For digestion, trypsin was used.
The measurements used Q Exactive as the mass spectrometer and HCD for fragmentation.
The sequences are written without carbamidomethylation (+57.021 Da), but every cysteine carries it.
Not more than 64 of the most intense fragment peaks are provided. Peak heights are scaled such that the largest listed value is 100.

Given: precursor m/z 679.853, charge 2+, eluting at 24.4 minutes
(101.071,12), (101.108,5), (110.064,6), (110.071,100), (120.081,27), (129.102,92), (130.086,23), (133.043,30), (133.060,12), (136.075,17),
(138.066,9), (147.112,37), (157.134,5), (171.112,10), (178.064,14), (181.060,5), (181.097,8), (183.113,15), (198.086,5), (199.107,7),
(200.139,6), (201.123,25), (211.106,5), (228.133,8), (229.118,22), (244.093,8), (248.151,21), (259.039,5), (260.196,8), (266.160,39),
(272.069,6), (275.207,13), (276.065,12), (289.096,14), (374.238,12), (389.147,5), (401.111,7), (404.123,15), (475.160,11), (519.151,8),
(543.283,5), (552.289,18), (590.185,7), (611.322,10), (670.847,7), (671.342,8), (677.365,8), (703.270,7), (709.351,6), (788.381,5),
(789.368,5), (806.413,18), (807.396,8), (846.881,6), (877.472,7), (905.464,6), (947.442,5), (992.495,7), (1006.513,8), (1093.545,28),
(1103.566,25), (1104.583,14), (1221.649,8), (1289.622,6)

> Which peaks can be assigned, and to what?
147.112: y1 +K
260.196: y2 +L
374.238: y3 +N
877.472: y7
992.495: y8 +D
1093.545: y9 +T
1221.649: y10 +K
611.322: y10²⁺
266.160: b2 +HK
709.351: b6
129.102: y1-H2O
130.086: y1-NH3
248.151: b2-H2O
670.847: p-H2O²⁺
671.342: p-NH3²⁺
101.108: immonium K
110.071: immonium H
120.081: immonium F

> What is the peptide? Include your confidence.
* HKTDLNFENLK: firm

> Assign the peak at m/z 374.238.
At m/z 374.238: y3, corresponding to the last 3 residues (NLK), charge 1+.